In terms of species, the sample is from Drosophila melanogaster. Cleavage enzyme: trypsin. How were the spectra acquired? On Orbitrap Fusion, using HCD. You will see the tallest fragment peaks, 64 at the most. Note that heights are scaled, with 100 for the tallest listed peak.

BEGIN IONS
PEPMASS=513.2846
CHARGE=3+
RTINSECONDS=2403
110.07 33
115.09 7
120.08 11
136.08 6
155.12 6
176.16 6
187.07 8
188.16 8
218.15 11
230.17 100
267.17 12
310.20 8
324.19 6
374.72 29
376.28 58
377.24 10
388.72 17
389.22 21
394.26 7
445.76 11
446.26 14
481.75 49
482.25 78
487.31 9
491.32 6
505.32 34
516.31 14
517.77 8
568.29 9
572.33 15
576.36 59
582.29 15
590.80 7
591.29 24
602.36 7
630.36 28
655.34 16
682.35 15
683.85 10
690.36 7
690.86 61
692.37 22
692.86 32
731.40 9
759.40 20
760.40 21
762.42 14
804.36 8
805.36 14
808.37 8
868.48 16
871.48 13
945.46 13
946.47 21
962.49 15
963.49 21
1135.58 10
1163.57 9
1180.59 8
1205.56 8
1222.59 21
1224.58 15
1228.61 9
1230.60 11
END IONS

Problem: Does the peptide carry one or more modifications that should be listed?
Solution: Yes, the peptide bears a TMT 6/10/11-plex tag on the N-terminus and a TMT 6/10/11-plex tag on K9.

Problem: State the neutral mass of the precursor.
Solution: Applying (m/z − 1.00728) × 3 yields 1536.832 Da.

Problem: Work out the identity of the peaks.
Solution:
* 120.08 = immonium F
* 230.17 = cleaved tag
* 267.17 = b2^2
* 324.19 = b3^2
* 376.28 = y1
* 377.24 = b1
* 388.72 = b4^2
* 481.75 = b6^2
* 487.31 = y2-H2O
* 505.32 = y2
* 516.31 = b2-NH3
* 576.36 = y3
* 630.36 = b3-NH3
* 759.40 = b4-NH3
* 762.42 = y5
* 945.46 = b6-NH3
* 962.49 = b6

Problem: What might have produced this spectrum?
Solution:
1. [TMT6plex]-FRNEADAEK[TMT6plex] (99%)

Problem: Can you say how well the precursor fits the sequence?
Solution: The expected m/z is 513.2840, making the error +1.1 ppm.

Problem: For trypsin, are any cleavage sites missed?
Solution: 1; cleavage was missed after R2.